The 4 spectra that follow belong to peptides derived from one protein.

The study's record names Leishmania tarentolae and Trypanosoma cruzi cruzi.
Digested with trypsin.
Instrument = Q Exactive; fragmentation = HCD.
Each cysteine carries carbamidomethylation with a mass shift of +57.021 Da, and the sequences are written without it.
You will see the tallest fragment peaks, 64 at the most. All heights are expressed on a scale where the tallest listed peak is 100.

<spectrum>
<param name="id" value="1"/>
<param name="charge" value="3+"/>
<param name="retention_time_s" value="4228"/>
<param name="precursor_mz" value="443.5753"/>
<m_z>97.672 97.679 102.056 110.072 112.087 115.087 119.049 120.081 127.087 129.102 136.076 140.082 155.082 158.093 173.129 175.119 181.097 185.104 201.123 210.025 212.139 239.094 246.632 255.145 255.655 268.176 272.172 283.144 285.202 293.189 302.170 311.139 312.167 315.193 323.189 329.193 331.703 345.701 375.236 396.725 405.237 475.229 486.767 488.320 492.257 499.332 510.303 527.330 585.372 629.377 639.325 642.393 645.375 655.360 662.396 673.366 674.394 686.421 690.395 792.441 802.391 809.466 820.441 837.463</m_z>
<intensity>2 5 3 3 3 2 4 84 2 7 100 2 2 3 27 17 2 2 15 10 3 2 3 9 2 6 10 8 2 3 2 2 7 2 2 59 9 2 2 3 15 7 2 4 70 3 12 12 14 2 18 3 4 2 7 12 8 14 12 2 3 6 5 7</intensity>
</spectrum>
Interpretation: KRLEYFYGPR
Est. probability: 0.99
Other candidates: n/a
Fragment annotation: 102.056 [imm(E)], 112.087 [imm(R-NH3)], 120.081 [imm(F)], 127.087 [GP-CO internal], 136.076 [imm(Y)], 155.082 [GP internal], 158.093 [y1-NH3], 175.119 [y1], 246.632 [y4²⁺], 255.145 [y2-NH3], 255.655 [b4-NH3²⁺], 268.176 [b2-NH3], 272.172 [y2], 283.144 [YF-CO internal], 285.202 [b2], 311.139 [YF internal], 312.167 [y3-NH3], 329.193 [y3], 345.701 [b5²⁺], 475.229 [y4-NH3], 492.257 [y4], 499.332 [a4], 510.303 [b4-NH3], 527.330 [b4], 639.325 [y5], 662.396 [a5], 673.366 [b5-NH3], 690.395 [b5], 802.391 [y6], 809.466 [a6], 820.441 [b6-NH3], 837.463 [b6]

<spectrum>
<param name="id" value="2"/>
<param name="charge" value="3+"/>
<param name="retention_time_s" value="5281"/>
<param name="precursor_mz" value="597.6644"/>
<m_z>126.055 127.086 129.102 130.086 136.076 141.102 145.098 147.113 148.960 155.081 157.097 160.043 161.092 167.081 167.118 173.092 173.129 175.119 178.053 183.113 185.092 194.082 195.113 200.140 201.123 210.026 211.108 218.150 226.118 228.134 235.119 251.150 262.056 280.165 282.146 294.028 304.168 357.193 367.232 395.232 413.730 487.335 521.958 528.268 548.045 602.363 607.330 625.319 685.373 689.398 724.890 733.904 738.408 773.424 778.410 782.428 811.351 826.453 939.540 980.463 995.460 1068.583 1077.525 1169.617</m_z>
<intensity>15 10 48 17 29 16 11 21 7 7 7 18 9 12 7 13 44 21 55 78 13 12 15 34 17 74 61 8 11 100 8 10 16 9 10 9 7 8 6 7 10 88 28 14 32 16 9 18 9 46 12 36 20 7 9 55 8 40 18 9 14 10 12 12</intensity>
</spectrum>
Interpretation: LNPPSITELHSDLRAK
Est. probability: 0.99
Other candidates: n/a
Fragment annotation: 129.102 [y1-H2O], 130.086 [y1-NH3], 147.113 [y1], 157.097 [PS-CO internal], 167.081 [PS-H2O internal], 167.118 [PP-CO internal], 185.092 [PS internal], 195.113 [PP internal], 200.140 [a2], 201.123 [y2-NH3], 211.108 [b2-NH3], 218.150 [y2], 228.134 [b2], 251.150 [LH internal], 282.146 [PPS internal], 395.232 [PPSI internal], 413.730 [y7²⁺], 487.335 [y4], 521.958 [y14³⁺], 528.268 [PSITE internal], 602.363 [y5], 625.319 [PPSITE internal], 685.373 [y12²⁺], 689.398 [y6], 724.890 [y13-H2O²⁺], 733.904 [y13²⁺], 773.424 [y14-H2O²⁺], 778.410 [b14-H2O²⁺], 782.428 [y14²⁺], 826.453 [y7], 939.540 [y8], 1068.583 [y9], 1169.617 [y10]

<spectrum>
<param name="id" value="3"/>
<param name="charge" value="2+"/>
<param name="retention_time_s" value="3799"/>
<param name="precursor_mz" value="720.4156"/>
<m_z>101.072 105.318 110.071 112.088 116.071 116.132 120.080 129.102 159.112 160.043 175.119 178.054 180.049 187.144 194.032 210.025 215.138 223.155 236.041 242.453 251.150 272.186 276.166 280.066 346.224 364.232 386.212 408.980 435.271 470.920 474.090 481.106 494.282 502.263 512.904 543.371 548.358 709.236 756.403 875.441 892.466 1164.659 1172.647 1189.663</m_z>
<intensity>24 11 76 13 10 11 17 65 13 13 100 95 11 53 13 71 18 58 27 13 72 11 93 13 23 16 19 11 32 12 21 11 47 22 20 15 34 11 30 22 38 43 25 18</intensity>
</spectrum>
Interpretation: HLLAIPHRPETR
Est. probability: 0.99
Other candidates: n/a
Fragment annotation: 110.071 [imm(H)], 112.088 [imm(R-NH3)], 175.119 [y1], 223.155 [a2], 251.150 [b2], 276.166 [y2], 346.224 [b3-H2O], 364.232 [b3], 435.271 [b4], 494.282 [y8-H2O²⁺], 502.263 [y4], 548.358 [b5], 875.441 [y7-NH3], 892.466 [y7], 1164.659 [b10], 1172.647 [y10-NH3], 1189.663 [y10]

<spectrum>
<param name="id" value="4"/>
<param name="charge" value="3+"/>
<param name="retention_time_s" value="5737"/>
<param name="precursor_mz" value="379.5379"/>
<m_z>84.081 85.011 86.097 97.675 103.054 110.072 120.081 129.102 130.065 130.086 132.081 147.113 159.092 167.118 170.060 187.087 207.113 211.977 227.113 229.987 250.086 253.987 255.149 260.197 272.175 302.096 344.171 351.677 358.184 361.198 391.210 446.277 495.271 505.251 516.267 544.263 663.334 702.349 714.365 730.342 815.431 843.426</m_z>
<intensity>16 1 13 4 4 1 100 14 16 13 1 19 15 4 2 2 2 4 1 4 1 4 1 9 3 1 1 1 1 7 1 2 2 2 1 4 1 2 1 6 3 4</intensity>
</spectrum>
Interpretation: FSRNWWLK
Est. probability: 0.99
Other candidates: n/a
Fragment annotation: 84.081 [imm(K-NH3)], 86.097 [imm(L/I)], 120.081 [imm(F)], 129.102 [y1-H2O], 130.086 [y1-NH3], 147.113 [y1], 159.092 [imm(W)], 207.113 [a2], 260.197 [y2], 358.184 [SRN internal], 391.210 [b3], 446.277 [y3], 495.271 [y7²⁺], 505.251 [b4], 544.263 [SRNW internal]

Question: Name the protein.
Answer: Uncharacterized protein (LtaPh_3658400, A0A640L1K6, Leishmania tarentolae).

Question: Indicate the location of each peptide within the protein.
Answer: FSRNWWLK (63-70), LNPPSITELHSDLRAK (246-261), KRLEYFYGPR (281-290), HLLAIPHRPETR (307-318).

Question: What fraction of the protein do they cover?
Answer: That is 46 of 322 residues, so 14%.